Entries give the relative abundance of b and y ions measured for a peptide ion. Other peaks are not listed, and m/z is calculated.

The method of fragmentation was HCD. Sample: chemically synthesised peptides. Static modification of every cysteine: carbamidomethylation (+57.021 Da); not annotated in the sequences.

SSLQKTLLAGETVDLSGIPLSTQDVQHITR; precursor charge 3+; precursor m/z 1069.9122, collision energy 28
175.119	12	y1
276.167	8	y2
288.155	4	b3
389.251	8	y3
416.214	7	b4
436.266	3	b8^2+
526.310	9	y4
544.309	4	b5
592.805	10	y10^2+
615.340	9	b12^2+
645.357	8	b6
649.347	3	y11^2+
654.368	9	y5
697.873	52	y12^2+
722.388	12	b14^2+
753.437	13	y6
754.415	11	y13^2+
758.441	10	b7
778.930	3	b15^2+
850.957	5	b17^2+
868.464	9	y7
871.525	14	b8
942.562	13	b9
996.522	10	y8
1097.570	9	y9
1128.626	10	b11
1169.106	4	y22^2+
1184.602	15	y10
1229.674	6	b12
1297.686	10	y11
1394.739	100	y12
1396.761	42	y26^2+
1443.769	5	b14
1564.844	6	y14
1651.876	6	y15
1700.906	3	b17
1813.991	4	b18

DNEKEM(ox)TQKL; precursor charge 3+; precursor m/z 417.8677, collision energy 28
132.102	35	y1
230.077	53	b2
260.197	44	y2
388.255	22	y3
447.242	36	y7^2+
489.303	38	y4
511.763	61	y8^2+
568.784	100	y9^2+
765.381	26	y6

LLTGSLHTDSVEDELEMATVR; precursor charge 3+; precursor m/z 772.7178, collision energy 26
175.119	11	y1
227.175	38	b2
274.187	9	y2
328.223	4	b3
375.235	22	y3
446.272	39	y4
577.313	65	y5
627.322	8	b12^2+
684.836	23	b13^2+
706.355	100	y6
749.357	33	b14^2+
805.899	4	b15^2+
819.439	43	y7
866.396	3	y15^2+
870.420	14	b16^2+
948.482	16	y8
994.965	12	y18^2+
1025.526	4	b10
1045.489	77	y19^2+
1063.509	22	y9
1102.031	8	y20^2+
1124.595	11	b11
1192.551	13	y10
1253.637	10	b12
1368.664	3	b13
1497.707	9	b14

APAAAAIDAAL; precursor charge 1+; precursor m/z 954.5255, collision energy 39
132.102	1	y1
169.097	48	b2
203.139	2	y2
240.134	100	b3
274.176	1	y3
311.171	91	b4
382.208	76	b5
453.246	20	b6
566.330	1	b7
681.357	2	b8
752.394	1	b9

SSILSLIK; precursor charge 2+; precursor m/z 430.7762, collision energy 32
147.113	29	y1
175.071	39	b2
260.197	43	y2
287.202	1	y5^2+
288.155	8	b3
343.744	2	y6^2+
373.281	14	y3
401.239	4	b4
460.313	65	y4
488.271	1	b5
573.397	100	y5
601.356	1	b6
686.481	41	y6
773.513	10	y7